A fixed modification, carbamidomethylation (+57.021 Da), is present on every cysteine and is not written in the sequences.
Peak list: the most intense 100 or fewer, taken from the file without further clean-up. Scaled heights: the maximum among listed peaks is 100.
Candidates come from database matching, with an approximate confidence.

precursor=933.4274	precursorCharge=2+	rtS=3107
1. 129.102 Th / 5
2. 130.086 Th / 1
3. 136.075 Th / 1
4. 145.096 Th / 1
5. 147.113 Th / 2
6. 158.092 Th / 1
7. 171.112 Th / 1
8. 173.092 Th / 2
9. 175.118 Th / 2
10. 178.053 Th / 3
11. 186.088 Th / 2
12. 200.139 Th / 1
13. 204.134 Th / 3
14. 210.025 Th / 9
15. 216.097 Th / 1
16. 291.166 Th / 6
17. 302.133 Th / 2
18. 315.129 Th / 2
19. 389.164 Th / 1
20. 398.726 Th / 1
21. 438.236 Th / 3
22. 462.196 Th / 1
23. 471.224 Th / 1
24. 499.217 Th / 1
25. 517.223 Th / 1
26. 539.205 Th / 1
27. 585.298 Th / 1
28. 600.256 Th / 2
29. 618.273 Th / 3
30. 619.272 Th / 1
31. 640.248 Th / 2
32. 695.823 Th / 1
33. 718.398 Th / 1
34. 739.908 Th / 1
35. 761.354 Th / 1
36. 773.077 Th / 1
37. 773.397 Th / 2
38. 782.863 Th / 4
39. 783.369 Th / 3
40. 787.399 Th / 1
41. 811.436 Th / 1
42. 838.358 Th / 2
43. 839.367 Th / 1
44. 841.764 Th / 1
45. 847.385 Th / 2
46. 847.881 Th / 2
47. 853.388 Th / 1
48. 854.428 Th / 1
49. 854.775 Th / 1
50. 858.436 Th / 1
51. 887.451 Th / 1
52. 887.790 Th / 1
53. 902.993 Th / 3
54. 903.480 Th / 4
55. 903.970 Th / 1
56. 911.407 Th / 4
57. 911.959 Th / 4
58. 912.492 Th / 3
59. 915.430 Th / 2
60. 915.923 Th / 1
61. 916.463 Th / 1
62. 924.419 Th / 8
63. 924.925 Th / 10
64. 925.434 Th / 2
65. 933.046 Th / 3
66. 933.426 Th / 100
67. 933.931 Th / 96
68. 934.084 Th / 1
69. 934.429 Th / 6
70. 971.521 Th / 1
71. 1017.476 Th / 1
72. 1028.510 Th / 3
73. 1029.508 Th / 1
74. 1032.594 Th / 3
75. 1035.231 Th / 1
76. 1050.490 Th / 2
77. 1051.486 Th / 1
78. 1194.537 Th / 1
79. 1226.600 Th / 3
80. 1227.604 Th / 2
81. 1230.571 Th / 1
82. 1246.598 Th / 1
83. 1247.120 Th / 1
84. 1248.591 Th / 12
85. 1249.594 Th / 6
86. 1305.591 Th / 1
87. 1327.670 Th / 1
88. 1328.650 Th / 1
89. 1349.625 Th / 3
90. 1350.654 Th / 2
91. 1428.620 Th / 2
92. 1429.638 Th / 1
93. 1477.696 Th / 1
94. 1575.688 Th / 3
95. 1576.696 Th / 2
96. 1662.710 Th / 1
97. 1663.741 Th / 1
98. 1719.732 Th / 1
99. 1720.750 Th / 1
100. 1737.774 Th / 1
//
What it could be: unassigned

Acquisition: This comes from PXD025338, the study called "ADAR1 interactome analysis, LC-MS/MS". Taxon: Homo sapiens. The sample: strain: HEK-293T; material: cells. The enzyme used for digestion was trypsin. Spectra were acquired by HCD fragmentation; the instrument was Q Exactive.